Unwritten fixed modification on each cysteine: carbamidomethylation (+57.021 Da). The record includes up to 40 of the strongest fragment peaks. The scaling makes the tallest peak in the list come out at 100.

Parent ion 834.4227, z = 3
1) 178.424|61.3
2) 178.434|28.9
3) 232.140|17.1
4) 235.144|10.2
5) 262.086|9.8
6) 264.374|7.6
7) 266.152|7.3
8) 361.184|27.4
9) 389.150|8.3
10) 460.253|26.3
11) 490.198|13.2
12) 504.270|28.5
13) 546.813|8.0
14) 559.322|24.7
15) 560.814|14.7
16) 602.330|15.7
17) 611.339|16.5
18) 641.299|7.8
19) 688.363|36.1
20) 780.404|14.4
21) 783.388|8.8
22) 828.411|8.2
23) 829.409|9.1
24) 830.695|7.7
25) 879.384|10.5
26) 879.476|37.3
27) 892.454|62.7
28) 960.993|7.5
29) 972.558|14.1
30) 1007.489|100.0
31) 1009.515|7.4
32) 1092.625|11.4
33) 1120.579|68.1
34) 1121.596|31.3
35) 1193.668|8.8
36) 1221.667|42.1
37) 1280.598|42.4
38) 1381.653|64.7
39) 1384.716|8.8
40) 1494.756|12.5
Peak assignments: 1007.489: y9+ | 1120.579: y10+ | 1381.653: y12+ | 892.454: y8+ | 1280.598: y11+ | 1221.667: b10+ | 879.476: b7+ | 688.363: y6+ | 504.270: b8++ | 361.184: y3+ | 460.253: y4+ | 559.322: y5+ | 232.140: y2+ | 611.339: b10++ | 602.330: b10-H2O++ | 560.814: b9++ | 780.404: b6+ | 490.198: int(TCLD) | 235.144: a2+ | 262.086: int(TC) | 1193.668: a10+ | 389.150: int(CLD) | 828.411: precursor-H2O+++
Possible identities:
1) YVFRDVVQITCLDGFEVVEGR, near certain, 99%
PTMs: only the fixed ones; Elemental formula: C112H173N29O34S; Calculated mass: 2500.2420 Da; Mass error: +1.7 ppm; Share of listed intensity explained: 74%; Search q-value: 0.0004; Protein's organism: Homo sapiens; Observed mass: 2500.246 Da; Stretches of unproven order: Y1-V6, G14-F15, G20-R21

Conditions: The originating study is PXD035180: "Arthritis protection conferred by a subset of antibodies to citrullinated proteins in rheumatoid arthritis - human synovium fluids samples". Source organism: Homo sapiens. The sample: material: synovial fluid, immunoprecipitated; clinical group: rheumatoid arthritis. The protease used was trypsin. Instrument = Orbitrap Fusion Lumos; fragmentation = HCD.